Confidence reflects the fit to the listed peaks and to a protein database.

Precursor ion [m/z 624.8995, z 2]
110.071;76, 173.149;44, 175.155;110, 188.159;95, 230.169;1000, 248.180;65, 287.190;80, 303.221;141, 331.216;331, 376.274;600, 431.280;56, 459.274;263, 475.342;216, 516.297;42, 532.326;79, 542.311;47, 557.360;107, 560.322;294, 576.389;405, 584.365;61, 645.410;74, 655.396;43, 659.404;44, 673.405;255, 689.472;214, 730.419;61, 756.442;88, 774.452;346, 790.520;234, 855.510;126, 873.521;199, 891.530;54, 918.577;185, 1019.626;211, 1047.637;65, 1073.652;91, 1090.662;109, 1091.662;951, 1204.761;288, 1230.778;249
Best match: (+229.16)-TQTLTVK(+229.16), probability 0.99
Modified residues: a TMT 6/10/11-plex tag on the N-terminus and a TMT 6/10/11-plex tag on K7; Formula: C50[13C]8H103N11[15N]2O16; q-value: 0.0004; Protein: Uncharacterized protein (NEMVEDRAFT_v1g240733, A7RU86)
Explained peaks:
- y1, 376.274
- y2, 475.342
- y3, 576.389
- y4, 689.472
- y5, 790.520
- y6, 918.577
- b1, 331.216
- b2, 459.274
- b3, 560.322
- b4, 673.405
- b5, 774.452
- b6, 873.521
- b3-H2O, 542.311
- b4-H2O, 655.396
- b5-H2O, 756.442
- b6-H2O, 855.510
- a1, 303.221
- a2, 431.280
- a3, 532.326
- a4, 645.410
- tag ion, 230.169

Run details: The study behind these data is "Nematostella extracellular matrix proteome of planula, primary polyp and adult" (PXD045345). Source species: Nematostella vectensis. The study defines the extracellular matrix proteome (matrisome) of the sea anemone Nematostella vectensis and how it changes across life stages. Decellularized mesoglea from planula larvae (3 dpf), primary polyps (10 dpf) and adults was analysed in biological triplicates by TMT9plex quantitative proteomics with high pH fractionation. Conditions of this sample: material: decellularized mesoglea (extracellular matrix). Protein cleavage by trypsin. Spectra were acquired on Q Exactive.